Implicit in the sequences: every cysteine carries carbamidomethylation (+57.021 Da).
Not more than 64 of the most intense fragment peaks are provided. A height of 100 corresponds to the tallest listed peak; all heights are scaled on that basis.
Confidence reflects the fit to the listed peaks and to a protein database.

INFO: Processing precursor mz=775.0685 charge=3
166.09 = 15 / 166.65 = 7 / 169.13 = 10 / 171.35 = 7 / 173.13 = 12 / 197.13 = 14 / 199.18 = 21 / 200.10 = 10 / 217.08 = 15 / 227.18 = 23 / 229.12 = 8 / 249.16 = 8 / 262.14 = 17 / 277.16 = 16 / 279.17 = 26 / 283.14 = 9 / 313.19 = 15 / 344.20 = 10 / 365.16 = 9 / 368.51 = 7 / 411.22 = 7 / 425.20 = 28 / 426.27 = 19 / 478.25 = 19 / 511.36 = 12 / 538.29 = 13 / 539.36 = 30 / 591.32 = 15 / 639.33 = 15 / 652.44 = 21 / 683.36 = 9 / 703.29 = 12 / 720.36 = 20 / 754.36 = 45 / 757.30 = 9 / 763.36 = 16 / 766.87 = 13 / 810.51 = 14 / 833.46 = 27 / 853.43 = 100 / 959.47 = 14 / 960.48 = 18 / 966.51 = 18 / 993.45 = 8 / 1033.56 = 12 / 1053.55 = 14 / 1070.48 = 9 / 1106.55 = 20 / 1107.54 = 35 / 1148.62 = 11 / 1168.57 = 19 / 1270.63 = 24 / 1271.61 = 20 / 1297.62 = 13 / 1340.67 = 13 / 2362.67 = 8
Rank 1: LLAQLLGTSEEDSIVDTLYDK (firm)
Modified residues: none; Formula: C102H167N23O38; Mass error: -0.2 ppm; Matched intensity: 51%; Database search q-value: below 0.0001; Organism: Cricetulus griseus
Labelled peaks:
166.09 = 15 "?" / 166.65 = 7 "?" / 169.13 = 10 "?" / 171.35 = 7 "?" / 173.13 = 12 "?" / 197.13 = 14 "?" / 199.18 = 21 "a2" / 200.10 = 10 "int AQ" / 217.08 = 15 "int SE" / 227.18 = 23 "b2" / 229.12 = 8 "?" / 249.16 = 8 "int LY-CO" / 262.14 = 17 "y2" / 277.16 = 16 "int LY" / 279.17 = 26 "?" / 283.14 = 9 "?" / 313.19 = 15 "int LAQ" / 344.20 = 10 "?" / 365.16 = 9 "?" / 368.51 = 7 "?" / 411.22 = 7 "?" / 425.20 = 28 "y3" / 426.27 = 19 "b4" / 478.25 = 19 "?" / 511.36 = 12 "?" / 538.29 = 13 "y4" / 539.36 = 30 "b5" / 591.32 = 15 "?" / 639.33 = 15 "y5" / 652.44 = 21 "b6" / 683.36 = 9 "?" / 703.29 = 12 "?" / 720.36 = 20 "?" / 754.36 = 45 "y6" / 757.30 = 9 "?" / 763.36 = 16 "?" / 766.87 = 13 "?" / 810.51 = 14 "b8" / 833.46 = 27 "?" / 853.43 = 100 "y7" / 959.47 = 14 "?" / 960.48 = 18 "?" / 966.51 = 18 "y8" / 993.45 = 8 "?" / 1033.56 = 12 "?" / 1053.55 = 14 "y9" / 1070.48 = 9 "?" / 1106.55 = 20 "?" / 1107.54 = 35 "?" / 1148.62 = 11 "?" / 1168.57 = 19 "y10" / 1270.63 = 24 "?" / 1271.61 = 20 "?" / 1297.62 = 13 "y11" / 1340.67 = 13 "b13-NH3" / 2362.67 = 8 "?"

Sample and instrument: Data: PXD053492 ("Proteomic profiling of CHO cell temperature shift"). The sample material stems from Cricetulus griseus. Sample conditions: strain: CHO-K1 (monoclonal antibody producing); material: cells; medium: SFM-II; treatment: 37 °C (no shift). The enzyme used for digestion was trypsin. Spectra from Orbitrap Eclipse, fragmentation method HCD.